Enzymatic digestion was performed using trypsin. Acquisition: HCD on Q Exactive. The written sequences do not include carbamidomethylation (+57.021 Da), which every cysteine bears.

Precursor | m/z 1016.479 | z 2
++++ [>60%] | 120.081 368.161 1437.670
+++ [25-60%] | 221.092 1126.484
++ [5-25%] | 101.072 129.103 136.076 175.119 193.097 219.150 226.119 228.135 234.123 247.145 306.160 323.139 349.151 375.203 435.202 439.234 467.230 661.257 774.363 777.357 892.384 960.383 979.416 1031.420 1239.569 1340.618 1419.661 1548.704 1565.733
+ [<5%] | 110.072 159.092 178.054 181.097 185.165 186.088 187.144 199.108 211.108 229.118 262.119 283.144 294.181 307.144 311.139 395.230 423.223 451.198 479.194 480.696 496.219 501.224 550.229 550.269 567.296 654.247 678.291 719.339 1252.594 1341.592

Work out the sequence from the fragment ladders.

With m/z 1016.479 and charge 2+, the precursor has a neutral mass of 2030.943 Da.

y-ion series, C-terminus onward, starting at 19.018 (water plus a proton):
y1 175.119: +156.101 = R
y2 306.160: +131.041 = M
y3 435.202: +129.042 = E
y4 550.229: +115.027 = D
y5 678.291: +128.062 = Q
y6 777.357: +99.066 = V
y7 892.384: +115.027 = D
y8 979.416: +87.032 = S
y9 1126.484: +147.068 = F
y10 1239.569: +113.085 = L/I
y11 1340.618: +101.049 = T
y12 1437.670: +97.052 = P
y13 1565.733: +128.063 = Q
Delta mass, final y ion to intact peptide (MH+): 466.22 = an unassigned stretch

b fragments, read from the N-terminus, starting with one proton (1.007):
b2 221.092: +220.085 = perhaps G + Y (order unknown)
b3 368.161: +147.069 = F
b4 467.230: +99.069 = V

These steps get as far as [220.085]FVQPTLFSDVQDEMR, leaving the gaps open. I and L are not distinguished.

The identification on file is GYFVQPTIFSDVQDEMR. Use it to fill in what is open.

220.085: GY, 220.085 by calculation
Its calculated mass is 2030.941 Da, and the precursor gives 2030.943.

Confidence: confident, 99%
Labelled peaks:
Q immonium 101.072
F immonium 120.081
Y immonium 136.076
y1 175.119
PT-H2O internal 181.097
a2 193.097
PT internal 199.108
FV-CO internal 219.150
b2 221.092
QP internal 226.119
VQ internal 228.135
FV internal 247.145
YF-CO internal 283.144
y2 306.160
YF internal 311.139
b3 368.161
FVQ internal 375.203
y3 435.202
a4 439.234
b4 467.230
y4 550.229
y5-NH3 661.257
y5 678.291
y12++ 719.339
y13-H2O++ 774.363
y6 777.357
y7 892.384
y8 979.416
y9 1126.484
y10 1239.569
y11 1340.618
y12-H2O 1419.661
y12 1437.670
y13-NH3 1548.704
y13 1565.733